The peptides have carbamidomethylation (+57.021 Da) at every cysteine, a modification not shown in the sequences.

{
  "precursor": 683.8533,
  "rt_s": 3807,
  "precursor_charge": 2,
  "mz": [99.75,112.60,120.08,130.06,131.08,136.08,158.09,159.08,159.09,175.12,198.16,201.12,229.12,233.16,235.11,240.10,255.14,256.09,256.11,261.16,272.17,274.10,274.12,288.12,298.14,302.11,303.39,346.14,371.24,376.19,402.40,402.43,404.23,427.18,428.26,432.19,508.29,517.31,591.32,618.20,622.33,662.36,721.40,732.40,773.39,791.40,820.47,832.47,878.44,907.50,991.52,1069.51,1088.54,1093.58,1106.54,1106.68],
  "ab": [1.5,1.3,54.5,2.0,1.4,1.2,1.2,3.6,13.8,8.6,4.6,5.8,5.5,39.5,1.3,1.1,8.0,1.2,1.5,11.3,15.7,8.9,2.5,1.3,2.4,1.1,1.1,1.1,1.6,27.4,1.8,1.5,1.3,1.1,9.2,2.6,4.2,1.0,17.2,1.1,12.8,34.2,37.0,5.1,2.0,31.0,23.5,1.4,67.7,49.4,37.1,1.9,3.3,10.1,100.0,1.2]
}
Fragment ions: {"immonium F": 120.08, "immonium Y": 136.08, "y1-NH3": 158.09, "y1": 175.12, "int. LS": 201.12, "int. LD": 229.12, "a2": 233.16, "int. AY": 235.11, "y2-NH3": 255.14, "b2": 261.16, "y2": 272.17, "int. SEA": 288.12, "y3": 371.24, "b3": 376.19, "y4": 428.26, "y5": 591.32, "y6": 662.36, "y7-H2O": 773.39, "y7": 791.40, "y8": 878.44, "y9": 991.52, "y10-H2O": 1088.54, "y10": 1106.54}
Ranked matches: {"FLDLSEAYGVPR": 0.99}
Formula: C63H95N15O19
Error: -0.6 ppm
Explained intensity: 70%
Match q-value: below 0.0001
Protein: Calponin (A0A3Q0KL35)
Species: Schistosoma mansoni
Measured neutral mass: 1365.692 Da

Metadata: The sample under study is from Schistosoma mansoni. Sample details: material: esophageal fragment of adult worm; time: adult, 45 days after mouse infection. Digested with trypsin. Recorded on Q Exactive HF.